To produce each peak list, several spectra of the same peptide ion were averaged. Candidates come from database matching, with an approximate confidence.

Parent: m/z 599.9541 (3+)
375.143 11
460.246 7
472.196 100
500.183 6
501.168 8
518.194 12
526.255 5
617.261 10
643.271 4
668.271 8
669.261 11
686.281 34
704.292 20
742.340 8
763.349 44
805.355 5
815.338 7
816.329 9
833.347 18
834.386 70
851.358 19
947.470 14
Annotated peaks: 375.143 [y4]; 460.246 [int(AYKP)]; 472.196 [y5]; 500.183 [b4-H2O]; 501.168 [b4-NH3]; 518.194 [b4]; 617.261 [b5]; 686.281 [b6-H2O]; 704.292 [b6]; 763.349 [y7]; 833.347 [b7-H2O]; 834.386 [y8]; 851.358 [b7]; 947.470 [y9]
Best match: QTQC(cam)VSFIAYKPPGSD - very strong, 99%
Modified residues: carbamidomethylation on C4
Formula: C79H120N20O26S
Calculated monoisotopic mass: 1796.8403 Da
Cleavages seen: 8 of 15
Protein's organism: Zea mays
Residues whose order the peaks leave open: Q1-C4, Y10-K11, P13-D16

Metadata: Sample origin: Zea mays. The spectra were recorded with CID fragmentation.